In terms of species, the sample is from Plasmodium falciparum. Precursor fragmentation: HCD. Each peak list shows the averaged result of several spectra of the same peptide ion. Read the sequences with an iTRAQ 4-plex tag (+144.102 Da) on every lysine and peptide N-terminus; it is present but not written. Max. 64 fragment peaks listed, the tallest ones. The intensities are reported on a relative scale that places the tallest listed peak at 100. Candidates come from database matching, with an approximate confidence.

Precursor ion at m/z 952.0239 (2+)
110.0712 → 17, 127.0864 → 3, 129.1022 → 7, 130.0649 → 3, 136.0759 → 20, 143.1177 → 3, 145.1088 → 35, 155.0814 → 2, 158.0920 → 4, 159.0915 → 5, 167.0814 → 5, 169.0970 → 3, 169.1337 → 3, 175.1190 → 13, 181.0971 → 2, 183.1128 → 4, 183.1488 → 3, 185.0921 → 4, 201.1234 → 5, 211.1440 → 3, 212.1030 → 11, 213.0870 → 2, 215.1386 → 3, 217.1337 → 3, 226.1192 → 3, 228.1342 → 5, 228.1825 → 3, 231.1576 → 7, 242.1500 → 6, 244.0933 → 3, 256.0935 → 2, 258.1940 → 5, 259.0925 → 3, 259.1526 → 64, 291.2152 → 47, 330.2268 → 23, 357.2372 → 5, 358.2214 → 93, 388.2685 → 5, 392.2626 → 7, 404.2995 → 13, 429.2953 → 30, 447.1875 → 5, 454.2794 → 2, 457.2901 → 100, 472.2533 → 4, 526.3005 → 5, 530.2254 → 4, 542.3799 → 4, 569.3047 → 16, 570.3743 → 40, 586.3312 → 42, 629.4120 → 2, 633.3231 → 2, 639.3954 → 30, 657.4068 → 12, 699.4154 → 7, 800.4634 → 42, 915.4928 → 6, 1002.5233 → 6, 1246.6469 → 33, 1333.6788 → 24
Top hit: NVVLSPFSDTIPNLSR
Confidence: very high
Mods: only the fixed ones; Bond coverage: 11 of 15; Source protein: Putative cell division cycle ATPase (PF07_0047, P46468); Residues the ladder does not order: P6-F7, P12-S15
Annotated peaks:
110.0712 → 17 [n/a], 127.0864 → 3 [n/a], 129.1022 → 7 [n/a], 130.0649 → 3 [n/a], 136.0759 → 20 [n/a], 143.1177 → 3 [n/a], 145.1088 → 35 [intact tag], 155.0814 → 2 [n/a], 158.0920 → 4 [y1-NH3], 159.0915 → 5 [n/a], 167.0814 → 5 [int SP-H2O], 169.0970 → 3 [n/a], 169.1337 → 3 [n/a], 175.1190 → 13 [y1], 181.0971 → 2 [n/a], 183.1128 → 4 [int LS-H2O], 183.1488 → 3 [int IP-CO], 185.0921 → 4 [int SP], 201.1234 → 5 [int LS], 211.1440 → 3 [int IP], 212.1030 → 11 [int PN], 213.0870 → 2 [n/a], 215.1386 → 3 [int TI], 217.1337 → 3 [n/a], 226.1192 → 3 [n/a], 228.1342 → 5 [int NL], 228.1825 → 3 [n/a], 231.1576 → 7 [a1], 242.1500 → 6 [n/a], 244.0933 → 3 [n/a], 256.0935 → 2 [n/a], 258.1940 → 5 [n/a], 259.0925 → 3 [n/a], 259.1526 → 64 [b1], 291.2152 → 47 [n/a], 330.2268 → 23 [a2], 357.2372 → 5 [n/a], 358.2214 → 93 [b2], 388.2685 → 5 [n/a], 392.2626 → 7 [n/a], 404.2995 → 13 [n/a], 429.2953 → 30 [a3], 447.1875 → 5 [int PFSD], 454.2794 → 2 [n/a], 457.2901 → 100 [b3], 472.2533 → 4 [y4-NH3], 526.3005 → 5 [n/a], 530.2254 → 4 [n/a], 542.3799 → 4 [a4], 569.3047 → 16 [y5-NH3], 570.3743 → 40 [b4], 586.3312 → 42 [y5], 629.4120 → 2 [a5], 633.3231 → 2 [n/a], 639.3954 → 30 [b5-H2O], 657.4068 → 12 [b5], 699.4154 → 7 [y6], 800.4634 → 42 [y7], 915.4928 → 6 [y8], 1002.5233 → 6 [y9], 1246.6469 → 33 [y11], 1333.6788 → 24 [y12]